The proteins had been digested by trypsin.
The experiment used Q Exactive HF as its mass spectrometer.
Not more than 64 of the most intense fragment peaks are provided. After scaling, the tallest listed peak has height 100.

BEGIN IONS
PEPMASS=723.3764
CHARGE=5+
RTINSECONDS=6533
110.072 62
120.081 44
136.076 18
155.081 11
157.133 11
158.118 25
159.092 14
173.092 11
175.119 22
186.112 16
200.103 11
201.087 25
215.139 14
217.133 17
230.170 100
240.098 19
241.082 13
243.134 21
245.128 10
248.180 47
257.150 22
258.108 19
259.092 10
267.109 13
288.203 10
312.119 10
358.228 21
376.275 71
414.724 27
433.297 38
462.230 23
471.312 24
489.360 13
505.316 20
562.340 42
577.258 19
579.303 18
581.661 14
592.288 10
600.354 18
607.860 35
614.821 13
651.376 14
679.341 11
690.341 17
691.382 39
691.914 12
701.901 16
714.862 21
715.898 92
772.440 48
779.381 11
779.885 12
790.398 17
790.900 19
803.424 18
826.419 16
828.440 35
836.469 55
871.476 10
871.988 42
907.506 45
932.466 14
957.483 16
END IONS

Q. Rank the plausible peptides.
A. [TMT6plex]-QIEQEK[TMT6plex]SEIQAALEEAEASLEHEEGK[TMT6plex] (prob. 0.99)

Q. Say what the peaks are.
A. imm. H 110.072; internal EA-28 173.092; internal QA 200.103; internal EA 201.087; internal IE-28 215.139; intact tag 230.170; internal EQ-18 240.098; internal EE-18 241.082; internal IE 243.134; internal EQ 258.108; internal EE 259.092; internal EH 267.109; b1 358.228; y1 376.275; y5^2 414.724; y2 433.297; b2 471.312; y3 562.340; y8^2 579.303; b3 600.354; b6^2 607.860; y9^2 614.821; b7^2 651.376; y10^2 679.341; y4 691.382; y11^2 714.862; b8^2 715.898; b9^2 772.440; y12^2 779.381; y12^2+i 779.885; y5 828.440; b10^2 836.469; b11^2 871.988; b12^2 907.506; y6 957.483

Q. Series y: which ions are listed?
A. y1, y2, y3, y4, y5, y6, y8, y9, y10, y11 and y12.